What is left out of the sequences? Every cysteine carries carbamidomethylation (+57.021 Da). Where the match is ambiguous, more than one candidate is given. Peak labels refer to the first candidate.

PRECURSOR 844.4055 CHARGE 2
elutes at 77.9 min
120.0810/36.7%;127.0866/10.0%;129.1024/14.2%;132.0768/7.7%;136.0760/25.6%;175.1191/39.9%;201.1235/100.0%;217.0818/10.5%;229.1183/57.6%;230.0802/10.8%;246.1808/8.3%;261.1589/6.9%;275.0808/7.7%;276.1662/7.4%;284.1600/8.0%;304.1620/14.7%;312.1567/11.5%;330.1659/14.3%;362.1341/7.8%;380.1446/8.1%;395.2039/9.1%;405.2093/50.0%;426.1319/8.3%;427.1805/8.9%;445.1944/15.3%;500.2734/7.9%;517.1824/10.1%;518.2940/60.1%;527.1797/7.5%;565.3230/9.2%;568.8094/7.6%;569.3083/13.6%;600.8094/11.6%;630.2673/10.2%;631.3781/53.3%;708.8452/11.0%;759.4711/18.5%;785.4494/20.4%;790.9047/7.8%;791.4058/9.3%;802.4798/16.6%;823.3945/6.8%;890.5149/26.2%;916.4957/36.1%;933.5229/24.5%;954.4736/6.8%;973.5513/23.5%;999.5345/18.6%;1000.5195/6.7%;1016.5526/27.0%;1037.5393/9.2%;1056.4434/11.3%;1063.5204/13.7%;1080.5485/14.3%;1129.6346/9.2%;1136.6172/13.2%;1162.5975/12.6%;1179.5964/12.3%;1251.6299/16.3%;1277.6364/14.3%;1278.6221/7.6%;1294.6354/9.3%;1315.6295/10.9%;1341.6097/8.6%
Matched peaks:
mz,ion
175.12,y1 +R
304.16,y2 +E
405.21,y3 +T
518.29,y4 +L
631.38,y5 +I
802.48,y6 +K(carb)
933.52,y7 +M
1080.55,y8 +M(ox)
229.12,b2 +DL
330.17,b3 +T
445.19,b4 +D
785.45,y6-NH3
916.50,y7-NH3
1016.55,y8-CH4SO
1063.52,y8-NH3
1341.61,y10-NH3
312.16,b3-H2O
427.18,b4-H2O
201.12,a2
217.08,internal TD
362.13,internal TDY-H2O
380.14,internal TDY
426.13,internal DYM(ox)
527.18,internal TDYM(ox)
136.08,imm. Y
Match: DLTDYM(ox)MK(carb)ILTER [highly likely]
Mods: oxidation on M6 and carbamylation on K8 | Calculated monoisotopic mass: 1686.7957 Da | Precursor error: +0.4 ppm | Explained intensity: 59% | Bond coverage: 11 of 12 | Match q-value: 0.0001 | Measured neutral mass: 1686.796 Da | Residues the ladder does not order: D1-L2

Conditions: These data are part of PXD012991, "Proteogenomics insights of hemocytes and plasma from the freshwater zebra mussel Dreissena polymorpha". Organism of origin: Dreissena polymorpha. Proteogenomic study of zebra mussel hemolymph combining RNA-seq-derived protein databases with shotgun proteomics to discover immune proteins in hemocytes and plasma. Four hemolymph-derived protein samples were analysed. Protease used: trypsin. Analysis was carried out on Q Exactive.